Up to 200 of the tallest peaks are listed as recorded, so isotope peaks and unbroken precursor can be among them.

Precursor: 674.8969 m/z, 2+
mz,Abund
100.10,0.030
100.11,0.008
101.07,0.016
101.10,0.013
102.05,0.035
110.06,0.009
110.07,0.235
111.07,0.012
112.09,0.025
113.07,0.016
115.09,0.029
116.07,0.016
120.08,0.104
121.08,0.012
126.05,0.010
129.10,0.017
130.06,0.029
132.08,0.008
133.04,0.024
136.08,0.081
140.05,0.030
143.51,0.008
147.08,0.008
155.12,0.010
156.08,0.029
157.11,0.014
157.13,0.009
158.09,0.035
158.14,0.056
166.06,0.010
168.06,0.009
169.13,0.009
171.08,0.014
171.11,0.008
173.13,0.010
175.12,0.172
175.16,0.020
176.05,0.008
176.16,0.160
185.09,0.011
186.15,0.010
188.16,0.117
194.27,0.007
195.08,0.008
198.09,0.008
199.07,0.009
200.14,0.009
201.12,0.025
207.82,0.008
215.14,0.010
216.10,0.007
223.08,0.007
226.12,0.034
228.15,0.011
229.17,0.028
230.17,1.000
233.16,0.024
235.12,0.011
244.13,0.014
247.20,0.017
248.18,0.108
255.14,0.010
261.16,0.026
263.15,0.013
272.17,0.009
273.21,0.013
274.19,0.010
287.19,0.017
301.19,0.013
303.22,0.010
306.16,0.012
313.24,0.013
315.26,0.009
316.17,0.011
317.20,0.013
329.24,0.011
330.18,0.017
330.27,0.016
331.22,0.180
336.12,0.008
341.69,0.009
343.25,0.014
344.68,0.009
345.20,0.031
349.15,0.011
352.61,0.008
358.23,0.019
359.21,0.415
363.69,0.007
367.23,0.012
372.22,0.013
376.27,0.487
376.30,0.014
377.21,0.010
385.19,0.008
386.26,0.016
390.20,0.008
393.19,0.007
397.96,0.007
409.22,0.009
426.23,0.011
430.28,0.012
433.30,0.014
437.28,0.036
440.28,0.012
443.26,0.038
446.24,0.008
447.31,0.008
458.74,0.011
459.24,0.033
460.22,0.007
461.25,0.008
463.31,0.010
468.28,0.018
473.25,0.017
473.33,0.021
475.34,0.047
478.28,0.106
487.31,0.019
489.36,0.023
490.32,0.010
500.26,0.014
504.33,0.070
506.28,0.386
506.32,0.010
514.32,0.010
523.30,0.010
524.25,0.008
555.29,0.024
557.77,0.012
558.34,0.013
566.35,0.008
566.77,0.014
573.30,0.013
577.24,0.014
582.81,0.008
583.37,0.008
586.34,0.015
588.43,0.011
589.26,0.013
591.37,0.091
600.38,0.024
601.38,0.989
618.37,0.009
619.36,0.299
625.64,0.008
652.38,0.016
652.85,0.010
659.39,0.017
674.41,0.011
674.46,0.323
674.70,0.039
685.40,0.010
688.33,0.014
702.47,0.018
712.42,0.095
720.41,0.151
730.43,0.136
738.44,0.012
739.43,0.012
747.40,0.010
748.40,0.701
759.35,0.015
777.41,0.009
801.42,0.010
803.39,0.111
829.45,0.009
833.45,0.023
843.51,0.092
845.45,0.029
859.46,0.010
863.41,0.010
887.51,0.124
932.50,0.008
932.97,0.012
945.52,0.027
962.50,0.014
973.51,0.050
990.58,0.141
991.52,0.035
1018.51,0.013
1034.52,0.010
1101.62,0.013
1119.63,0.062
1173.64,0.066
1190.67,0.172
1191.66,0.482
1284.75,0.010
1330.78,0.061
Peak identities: 101.07 imm Q; 102.05 imm E; 120.08 imm F; 121.08 imm F isotope; 226.12 internal PQ; 230.17 cleaved tag; 233.16 internal FL-CO; 261.16 internal FL; 331.22 a1; 359.21 b1; 376.27 y1; 390.20 internal FLE; 478.28 a2; 487.31 y2-NH3; 504.33 y2; 506.28 b2; 591.37 a3; 601.38 y3; 619.36 b3; 712.42 y4-H2O; 720.41 a4; 730.43 y4; 748.40 b4; 843.51 y5; 845.45 b5; 945.52 a6; 973.51 b6; 990.58 y6
Possible identities:
#1 (tmt)-EFLEPQK(tmt) [very strong]
Mods: a TMT 6/10/11-plex tag on the N-terminus and a TMT 6/10/11-plex tag on K7
Calculated monoisotopic mass: 1347.7804 Da
Matched intensity: 57%
Cleavages seen: 6 of 6
Organism: Nematostella vectensis
Precursor neutral mass: 1347.779 Da
Residues the ladder does not order: none

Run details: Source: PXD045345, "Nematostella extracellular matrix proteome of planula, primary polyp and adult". Species of origin: Nematostella vectensis. Experimental condition: material: decellularized mesoglea (extracellular matrix). Protease for the digest: trypsin. Measurements were performed with Q Exactive as the instrument.